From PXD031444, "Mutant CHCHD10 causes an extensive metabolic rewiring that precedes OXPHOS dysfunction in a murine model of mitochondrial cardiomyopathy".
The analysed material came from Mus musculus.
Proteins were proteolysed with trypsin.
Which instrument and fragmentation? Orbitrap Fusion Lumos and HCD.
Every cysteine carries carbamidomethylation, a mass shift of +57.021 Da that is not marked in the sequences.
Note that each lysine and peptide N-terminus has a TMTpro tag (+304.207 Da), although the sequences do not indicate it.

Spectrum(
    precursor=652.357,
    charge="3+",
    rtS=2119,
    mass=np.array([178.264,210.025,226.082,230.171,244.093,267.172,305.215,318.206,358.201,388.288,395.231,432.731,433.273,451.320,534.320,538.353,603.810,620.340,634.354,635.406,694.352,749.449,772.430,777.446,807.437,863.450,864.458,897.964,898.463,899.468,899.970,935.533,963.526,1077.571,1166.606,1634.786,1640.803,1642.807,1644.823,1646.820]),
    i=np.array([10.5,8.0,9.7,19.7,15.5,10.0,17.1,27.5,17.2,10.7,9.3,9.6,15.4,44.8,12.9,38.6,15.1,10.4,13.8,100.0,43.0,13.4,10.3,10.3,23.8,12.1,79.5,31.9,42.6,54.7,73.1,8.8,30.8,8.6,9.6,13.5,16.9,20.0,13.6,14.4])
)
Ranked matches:
* QTCLGVNENPSK | 99%
Chemical formula: C70[13C]14H141N19[15N]4O27S; Protein match: Protein phosphatase 1 regulatory subunit 3A (Ppp1r3a, Q99MR9); Location: 506-517
Peak labels: 226.082 internal-NE-H2O, 244.093 internal-NE, 305.215 whole tag, 318.206 y_3 2+, 433.273 b_1, 451.320 y_1, 534.320 b_2, 538.353 y_2, 635.406 y_3, 694.352 b_3, 749.449 y_4, 807.437 b_4, 864.458 b_5, 935.533 a_6, 963.526 b_6, 1077.571 b_7